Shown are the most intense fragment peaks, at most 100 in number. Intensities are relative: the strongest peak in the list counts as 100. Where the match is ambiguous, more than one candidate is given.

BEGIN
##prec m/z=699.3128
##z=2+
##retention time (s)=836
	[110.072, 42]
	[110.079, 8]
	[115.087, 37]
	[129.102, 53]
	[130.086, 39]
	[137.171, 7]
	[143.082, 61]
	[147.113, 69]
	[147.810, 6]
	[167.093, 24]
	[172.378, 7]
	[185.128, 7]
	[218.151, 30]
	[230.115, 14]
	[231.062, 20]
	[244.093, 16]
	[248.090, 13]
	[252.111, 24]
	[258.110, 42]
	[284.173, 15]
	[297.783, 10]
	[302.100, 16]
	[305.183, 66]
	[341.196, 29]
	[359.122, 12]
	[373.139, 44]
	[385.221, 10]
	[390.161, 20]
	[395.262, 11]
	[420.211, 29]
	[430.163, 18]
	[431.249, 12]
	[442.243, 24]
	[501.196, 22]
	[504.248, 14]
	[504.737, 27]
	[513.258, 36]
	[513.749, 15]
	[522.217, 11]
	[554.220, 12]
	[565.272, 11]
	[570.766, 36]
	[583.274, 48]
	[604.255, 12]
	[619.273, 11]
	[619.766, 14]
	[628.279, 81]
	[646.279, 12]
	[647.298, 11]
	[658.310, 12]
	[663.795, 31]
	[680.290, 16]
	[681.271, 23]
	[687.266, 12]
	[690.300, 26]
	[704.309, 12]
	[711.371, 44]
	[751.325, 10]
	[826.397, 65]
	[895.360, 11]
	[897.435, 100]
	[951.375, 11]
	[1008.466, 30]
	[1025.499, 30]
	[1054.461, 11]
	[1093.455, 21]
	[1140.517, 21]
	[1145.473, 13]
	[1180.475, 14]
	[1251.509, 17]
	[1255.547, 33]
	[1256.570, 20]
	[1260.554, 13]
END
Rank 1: AADDQADKYDSAK 99%
Mods: none; Chemical formula: C57H88N16O25; Theoretical neutral mass: 1396.6107 Da; Mass error: +0.3 ppm; Intensity explained: 71%; Protein: Nucleolar GTP-binding protein 2 (Ns2, Q7JXU4); Protein's organism: Drosophila melanogaster; Observed mass: 1396.611 Da
Ions assigned: a2 at 115.087 | y1-18 at 129.102 | y1-17 at 130.086 | b2 at 143.082 | y1 at 147.113 | y2 at 218.151 | a3 at 230.115 | int(DD) at 231.062 | int(DQ) at 244.093 | b3 at 258.110 | int(ADD) at 302.100 | y3 at 305.183 | int(DDQ) at 359.122 | b4 at 373.139 | y4 at 420.211 | b5 at 501.196 | y9-18^2 at 504.248 | y9-17^2 at 504.737 | y9^2 at 513.258 | b6-18 at 554.220 | y5-18 at 565.272 | y10^2 at 570.766 | y5 at 583.274 | y11-18^2 at 619.273 | y11-17^2 at 619.766 | y11^2 at 628.279 | y12^2 at 663.795 | b7 at 687.266 | y6 at 711.371 | y7 at 826.397 | y8 at 897.435 | y9-17 at 1008.466 | y9 at 1025.499 | b10 at 1093.455 | y10 at 1140.517 | b11 at 1180.475 | b12 at 1251.509 | y11 at 1255.547

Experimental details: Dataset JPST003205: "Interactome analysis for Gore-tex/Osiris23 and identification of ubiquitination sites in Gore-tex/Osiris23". organism=Drosophila melanogaster. The sample: strain: Schneider 2 (S2) cells; material: cultured cells; medium: Sf-900II serum-free medium. Digestion: trypsin.